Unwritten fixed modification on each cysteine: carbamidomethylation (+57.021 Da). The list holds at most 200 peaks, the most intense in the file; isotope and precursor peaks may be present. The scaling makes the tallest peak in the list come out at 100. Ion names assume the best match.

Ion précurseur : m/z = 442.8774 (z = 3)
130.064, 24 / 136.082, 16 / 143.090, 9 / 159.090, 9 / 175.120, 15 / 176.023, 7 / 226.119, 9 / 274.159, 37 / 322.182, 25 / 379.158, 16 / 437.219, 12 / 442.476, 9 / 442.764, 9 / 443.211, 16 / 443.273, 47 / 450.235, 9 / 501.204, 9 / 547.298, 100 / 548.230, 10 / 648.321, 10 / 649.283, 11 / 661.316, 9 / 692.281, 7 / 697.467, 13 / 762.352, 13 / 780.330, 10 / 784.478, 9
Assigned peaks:
175.120,y1 +R
322.182,y2 +F
547.298,y4 +PQ
379.158,b3 +NTY
780.330,b6 +WTN
226.119,int(PQ)
159.090,imm(W)
Candidates, best first:
1) NTYWTNPQFR	probable
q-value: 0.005
Organism: Opisthorchis viverrini
Precursor neutral mass: 1325.610 Da
Order taken from the database: N1-Y3, W4-N6, P7-Q8

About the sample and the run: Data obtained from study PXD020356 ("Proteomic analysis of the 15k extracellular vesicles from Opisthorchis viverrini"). Source species: Opisthorchis viverrini. Conditions of this sample: material: extracellular vesicles pelleting at 15,000 g (microvesicles); extract: EV cargo (luminal) proteins. Digestion: trypsin. Analysis was carried out on TripleTOF 6600.